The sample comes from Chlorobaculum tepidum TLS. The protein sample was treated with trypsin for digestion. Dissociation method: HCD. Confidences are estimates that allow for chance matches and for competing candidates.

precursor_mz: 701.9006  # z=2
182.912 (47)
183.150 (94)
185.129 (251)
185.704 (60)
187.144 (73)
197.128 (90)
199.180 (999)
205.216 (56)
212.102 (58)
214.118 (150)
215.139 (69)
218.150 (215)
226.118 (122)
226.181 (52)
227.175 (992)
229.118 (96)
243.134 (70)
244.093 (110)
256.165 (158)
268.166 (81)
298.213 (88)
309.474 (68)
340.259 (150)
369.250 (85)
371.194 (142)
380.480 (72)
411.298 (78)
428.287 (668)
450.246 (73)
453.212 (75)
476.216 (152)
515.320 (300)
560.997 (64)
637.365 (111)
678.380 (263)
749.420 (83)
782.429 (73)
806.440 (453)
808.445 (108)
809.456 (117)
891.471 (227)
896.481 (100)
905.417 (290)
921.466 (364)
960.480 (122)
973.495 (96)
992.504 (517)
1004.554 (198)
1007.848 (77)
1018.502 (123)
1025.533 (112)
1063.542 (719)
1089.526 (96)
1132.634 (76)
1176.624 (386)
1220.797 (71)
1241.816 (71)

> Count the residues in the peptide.
A total of 14 residues.

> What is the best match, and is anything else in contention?
IIIAADGAYSPIAK
Certainty: firm

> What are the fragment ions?
a2 199.180
b2 227.175
y11 1063.542
y4 428.287
y10 992.504
y8 806.440
y12 1176.624
y9 921.466
y5 515.320
y6 678.380
IA internal 185.129
y2 218.150
IAA internal 256.165
b3 340.259
IAAD internal 371.194
ADG internal 244.093
IIA internal 298.213
IIAA internal 369.250
y7 749.420
b4 411.298

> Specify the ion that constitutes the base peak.
The ion a2 accounts for m/z 199.180: the first 2 residues (II), charge 1+, minus CO.

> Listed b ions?
b2, b3 and b4.

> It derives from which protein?
Geranylgeranyl hydrogenase BchP, putative (CT1232, Q8KD24), residues 155 to 168.